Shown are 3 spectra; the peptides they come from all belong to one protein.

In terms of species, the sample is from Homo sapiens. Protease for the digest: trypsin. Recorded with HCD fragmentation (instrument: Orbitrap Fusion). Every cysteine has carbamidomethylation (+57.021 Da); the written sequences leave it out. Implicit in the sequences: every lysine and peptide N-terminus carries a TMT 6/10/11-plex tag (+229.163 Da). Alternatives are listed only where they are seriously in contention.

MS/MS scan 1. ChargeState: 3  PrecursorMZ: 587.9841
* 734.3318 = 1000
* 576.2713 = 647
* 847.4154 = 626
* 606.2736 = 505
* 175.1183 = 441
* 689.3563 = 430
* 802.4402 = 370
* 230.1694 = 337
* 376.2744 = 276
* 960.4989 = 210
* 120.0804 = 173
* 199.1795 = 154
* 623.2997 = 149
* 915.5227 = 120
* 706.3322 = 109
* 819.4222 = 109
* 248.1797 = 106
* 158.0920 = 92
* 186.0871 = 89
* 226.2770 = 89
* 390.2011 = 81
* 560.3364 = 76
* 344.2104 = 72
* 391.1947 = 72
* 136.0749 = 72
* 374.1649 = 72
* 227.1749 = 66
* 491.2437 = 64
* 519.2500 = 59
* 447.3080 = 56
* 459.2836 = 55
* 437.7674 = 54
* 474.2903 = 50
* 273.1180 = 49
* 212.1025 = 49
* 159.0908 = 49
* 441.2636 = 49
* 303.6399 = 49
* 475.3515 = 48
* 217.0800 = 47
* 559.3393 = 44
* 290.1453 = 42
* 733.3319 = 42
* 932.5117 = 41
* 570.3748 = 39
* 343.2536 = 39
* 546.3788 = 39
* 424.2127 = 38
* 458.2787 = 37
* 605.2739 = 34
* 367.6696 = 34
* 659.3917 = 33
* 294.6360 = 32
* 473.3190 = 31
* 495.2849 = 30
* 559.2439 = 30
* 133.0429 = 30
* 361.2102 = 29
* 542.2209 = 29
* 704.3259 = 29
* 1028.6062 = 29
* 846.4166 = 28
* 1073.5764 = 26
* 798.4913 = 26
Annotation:
mz,ion
175.1183,y1
290.1453,y2
391.1947,y3
519.2500,y4
576.2713,y5
689.3563,y6
802.4402,y7
915.5227,y8
1028.6062,y9
390.2011,b1
491.2437,b2
606.2736,b3
734.3318,b4
847.4154,b5
960.4989,b6
1073.5764,b7
158.0920,y1-NH3
273.1180,y2-NH3
374.1649,y3-NH3
559.2439,y5-NH3
706.3322,a4
819.4222,a5
186.0871,int(GQ)
199.1795,int(LL-CO)
217.0800,int(TD)
227.1749,int(LL)
133.0429,imm. C(cam)
230.1694,cleaved tag
Likeliest peptide: CTDQLLLLGQTDR (almost certain)

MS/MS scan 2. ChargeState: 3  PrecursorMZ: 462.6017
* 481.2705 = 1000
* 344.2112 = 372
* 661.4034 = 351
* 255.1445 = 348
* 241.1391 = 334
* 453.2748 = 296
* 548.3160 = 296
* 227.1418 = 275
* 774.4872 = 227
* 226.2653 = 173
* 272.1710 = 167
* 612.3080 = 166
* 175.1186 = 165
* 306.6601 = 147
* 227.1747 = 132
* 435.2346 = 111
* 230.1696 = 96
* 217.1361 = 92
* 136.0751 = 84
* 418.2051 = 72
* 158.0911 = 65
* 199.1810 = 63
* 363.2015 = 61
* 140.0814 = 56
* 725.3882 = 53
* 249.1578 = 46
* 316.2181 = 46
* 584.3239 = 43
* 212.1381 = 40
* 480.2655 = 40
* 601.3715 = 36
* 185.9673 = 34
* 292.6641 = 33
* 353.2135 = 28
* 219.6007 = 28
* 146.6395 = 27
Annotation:
mz,ion
175.1186,y1
272.1710,y2
435.2346,y3
548.3160,y4
661.4034,y5
774.4872,y6
344.2112,b1
481.2705,b2
241.1391,b2++
612.3080,b3
306.6601,b3++
725.3882,b4
363.2015,b4++
158.0911,y1-NH3
255.1445,y2-NH3
418.2051,y3-NH3
316.2181,a1
584.3239,a3
199.1810,int(LL-CO)
227.1747,int(LL)
136.0751,imm. Y
230.1696,cleaved tag
Likeliest peptide: NHMLLLYPR (almost certain)

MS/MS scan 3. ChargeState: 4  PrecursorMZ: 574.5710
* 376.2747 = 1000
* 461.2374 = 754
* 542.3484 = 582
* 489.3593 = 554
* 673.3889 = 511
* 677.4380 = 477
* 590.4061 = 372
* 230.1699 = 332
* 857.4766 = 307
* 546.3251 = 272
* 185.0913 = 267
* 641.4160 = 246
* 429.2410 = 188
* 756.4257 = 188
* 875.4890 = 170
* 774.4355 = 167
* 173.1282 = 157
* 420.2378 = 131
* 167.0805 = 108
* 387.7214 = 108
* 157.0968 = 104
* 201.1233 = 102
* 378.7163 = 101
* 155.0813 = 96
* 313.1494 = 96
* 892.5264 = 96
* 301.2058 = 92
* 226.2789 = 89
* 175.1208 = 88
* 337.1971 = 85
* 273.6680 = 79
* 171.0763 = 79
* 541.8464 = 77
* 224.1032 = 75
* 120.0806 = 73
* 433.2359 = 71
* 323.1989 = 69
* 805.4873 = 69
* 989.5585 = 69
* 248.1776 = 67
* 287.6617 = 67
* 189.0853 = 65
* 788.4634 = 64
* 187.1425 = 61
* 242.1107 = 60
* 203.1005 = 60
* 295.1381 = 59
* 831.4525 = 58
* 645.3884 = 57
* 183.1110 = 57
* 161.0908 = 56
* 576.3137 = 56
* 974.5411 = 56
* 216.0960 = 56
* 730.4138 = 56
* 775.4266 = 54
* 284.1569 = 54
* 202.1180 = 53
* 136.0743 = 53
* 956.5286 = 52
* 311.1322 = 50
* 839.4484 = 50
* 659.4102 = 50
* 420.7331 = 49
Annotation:
mz,ion
376.2747,y1
489.3593,y2
590.4061,y3
677.4380,y4
892.5264,y6
301.2058,b1
461.2374,b2
673.3889,b4
774.4355,b5
875.4890,b6
788.4634,y5-NH3
756.4257,b5-H2O
857.4766,b6-H2O
546.3251,a3
155.0813,int(GP)
157.0968,int(PS-CO)
161.0908,int(TS-CO)
167.0805,int(PS-H2O)
171.0763,int(TS-H2O)
173.1282,int(VT-CO)
183.1110,int(VT-H2O)
185.0913,int(PS)
189.0853,int(TS)
201.1233,int(VT)
203.1005,int(TT)
216.0960,int(SQ)
224.1032,int(SGP-H2O)
242.1107,int(SGP)
295.1381,int(PSQ-H2O)
313.1494,int(PSQ)
230.1699,cleaved tag
Likeliest peptide: ACLVTTVTSSGPSQSTIK (almost certain)

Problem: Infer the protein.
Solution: WD repeat-containing protein 11 (WDR11, Q9BZH6).

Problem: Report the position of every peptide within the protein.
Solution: NHMLLLYPR (258-266), CTDQLLLLGQTDR (1000-1012), ACLVTTVTSSGPSQSTIK (1034-1051).

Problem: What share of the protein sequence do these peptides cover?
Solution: Coverage = 40/1224 residues = 3%.